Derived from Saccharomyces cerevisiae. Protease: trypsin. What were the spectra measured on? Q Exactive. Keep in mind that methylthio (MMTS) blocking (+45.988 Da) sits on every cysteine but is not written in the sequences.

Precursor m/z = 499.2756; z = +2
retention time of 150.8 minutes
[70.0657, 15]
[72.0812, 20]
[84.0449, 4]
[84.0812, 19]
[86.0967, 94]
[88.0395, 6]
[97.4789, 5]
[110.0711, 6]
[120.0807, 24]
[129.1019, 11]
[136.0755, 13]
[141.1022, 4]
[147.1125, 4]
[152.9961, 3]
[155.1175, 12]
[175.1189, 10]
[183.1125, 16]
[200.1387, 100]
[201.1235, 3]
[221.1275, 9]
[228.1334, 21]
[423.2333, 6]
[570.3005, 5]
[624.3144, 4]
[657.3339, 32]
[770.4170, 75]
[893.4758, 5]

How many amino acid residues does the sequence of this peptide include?
It has 8 residues.

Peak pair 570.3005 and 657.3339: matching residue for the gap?
That is a gap of 87.0334, so it matches serine (S) (residue mass 87.0320).

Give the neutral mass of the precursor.
With 1.00728 as the proton mass, (m/z − 1.00728) × 2 = 996.537 Da.

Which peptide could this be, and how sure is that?
NILSFFTR, probability 99%

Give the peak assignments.
mz,ion
200.1387,a2
86.0967,immonium L/I
770.4170,y6
657.3339,y5
120.0807,immonium F
228.1334,b2
183.1125,internal LS-18
175.1189,y1
423.2333,y3
570.3005,y4
201.1235,internal LS

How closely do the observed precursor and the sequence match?
The calculated m/z is 499.2769, so the error is -2.6 ppm.

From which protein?
DNA polymerase eta (RAD30, Q04049), residues 623 to 630.

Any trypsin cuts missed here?
No site was missed.